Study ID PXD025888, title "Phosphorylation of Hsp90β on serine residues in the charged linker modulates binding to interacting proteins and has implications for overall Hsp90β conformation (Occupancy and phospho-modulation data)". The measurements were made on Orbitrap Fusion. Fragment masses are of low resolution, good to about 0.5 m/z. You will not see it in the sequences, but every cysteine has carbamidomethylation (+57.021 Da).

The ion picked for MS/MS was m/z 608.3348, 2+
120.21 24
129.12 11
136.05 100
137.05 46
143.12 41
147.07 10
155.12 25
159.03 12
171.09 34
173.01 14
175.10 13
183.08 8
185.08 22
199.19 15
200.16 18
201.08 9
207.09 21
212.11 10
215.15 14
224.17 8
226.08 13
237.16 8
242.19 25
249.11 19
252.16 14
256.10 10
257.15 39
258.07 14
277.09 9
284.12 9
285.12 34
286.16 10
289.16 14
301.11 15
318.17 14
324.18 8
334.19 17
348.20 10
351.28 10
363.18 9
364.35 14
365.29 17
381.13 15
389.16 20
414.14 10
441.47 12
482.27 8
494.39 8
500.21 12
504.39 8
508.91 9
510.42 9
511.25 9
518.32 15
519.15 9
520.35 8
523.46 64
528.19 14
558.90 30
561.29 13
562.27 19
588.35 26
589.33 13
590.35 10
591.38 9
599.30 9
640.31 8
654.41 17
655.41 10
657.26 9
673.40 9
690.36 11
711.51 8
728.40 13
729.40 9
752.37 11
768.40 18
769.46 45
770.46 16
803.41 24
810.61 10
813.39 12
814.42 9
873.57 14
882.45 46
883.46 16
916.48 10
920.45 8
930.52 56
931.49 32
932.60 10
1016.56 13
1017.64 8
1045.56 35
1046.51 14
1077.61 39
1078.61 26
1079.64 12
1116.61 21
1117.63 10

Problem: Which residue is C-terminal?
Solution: Lysine, i.e. K.

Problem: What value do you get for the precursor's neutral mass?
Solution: A neutral mass of 1214.655 Da follows from (m/z − 1.00728) × 2.

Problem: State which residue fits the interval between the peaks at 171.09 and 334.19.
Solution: gap=163.10; residue=tyrosine (Y); residue mass=163.06

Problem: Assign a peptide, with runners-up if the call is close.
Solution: VAYLDK[Label:13C(6)15N(2)]EFSK[Label:13C(6)15N(2)]
Match probability: 99%

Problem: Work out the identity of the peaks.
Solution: 120.21 is imm. F, 136.05 is imm. Y, 143.12 is a2, 155.12 is y1, 171.09 is b2, 224.17 is y2-H2O, 242.19 is y2, 334.19 is b3, 389.16 is y3, 500.21 is y4-H2O, 518.32 is y4, 523.46 is y8(2+), 558.90 is y9(2+), 562.27 is b5, 599.30 is parent-H2O(2+), 654.41 is y5, 752.37 is y6-NH3, 769.46 is y6, 770.46 is y6+i, 882.45 is y7, 883.46 is y7+i, 1045.56 is y8, 1046.51 is y8+i, 1116.61 is y9, 1117.63 is y9+i

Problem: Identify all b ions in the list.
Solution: b2, b3 and b5.